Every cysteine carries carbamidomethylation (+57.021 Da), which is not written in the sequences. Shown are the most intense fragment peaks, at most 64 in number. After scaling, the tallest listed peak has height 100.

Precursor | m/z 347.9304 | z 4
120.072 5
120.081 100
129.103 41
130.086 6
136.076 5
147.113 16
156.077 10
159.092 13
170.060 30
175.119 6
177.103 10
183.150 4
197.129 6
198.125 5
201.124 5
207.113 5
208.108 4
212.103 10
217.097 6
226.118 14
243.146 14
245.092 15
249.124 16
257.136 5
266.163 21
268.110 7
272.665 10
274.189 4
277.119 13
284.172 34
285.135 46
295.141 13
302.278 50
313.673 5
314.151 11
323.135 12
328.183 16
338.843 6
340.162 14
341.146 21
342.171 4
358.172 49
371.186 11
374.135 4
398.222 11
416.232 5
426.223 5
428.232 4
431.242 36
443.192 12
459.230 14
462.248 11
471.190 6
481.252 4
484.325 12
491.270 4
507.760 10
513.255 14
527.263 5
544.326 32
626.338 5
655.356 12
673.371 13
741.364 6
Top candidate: KNDPNFEIFHK (99%)
Mods: none; Mass error: +2.9 ppm; Explained intensity: 62%; Bonds covered: 8 of 10; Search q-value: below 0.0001; Source protein: Collagen alpha-1(XXVIII) chain (COL28A1, Q2UY09); Organism: Homo sapiens; Measured neutral mass: 1387.692 Da; Order not shown by the fragments: K1-N2, P4-N5
Annotation: 120.081 is imm. F | 358.172 is b3 | 285.135 is b5++ | 129.103 is y1-H2O | 431.242 is y3 | 284.172 is y2 | 544.326 is y4 | 266.163 is y2-H2O | 341.146 is b3-NH3 | 249.124 is int FE-CO | 328.183 is y5-H2O++ | 147.113 is y1 | 459.230 is y7-NH3++ | 243.146 is b2 | 340.162 is b3-H2O | 226.118 is b2-NH3 | 277.119 is int FE | 673.371 is y5 | 655.356 is y5-H2O | 398.222 is int IFH | 212.103 is int PN | 507.760 is y8-NH3++ | 272.665 is y4++ | 130.086 is y1-NH3 | 527.263 is int EIFH

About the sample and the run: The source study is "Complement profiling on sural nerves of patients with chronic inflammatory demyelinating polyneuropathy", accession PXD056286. The sample was prepared from Homo sapiens. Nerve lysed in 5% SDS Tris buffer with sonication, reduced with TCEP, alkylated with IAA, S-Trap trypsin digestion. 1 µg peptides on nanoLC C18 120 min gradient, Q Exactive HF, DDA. The proteins were cleaved with trypsin. Spectra from Q Exactive HF, fragmentation method HCD.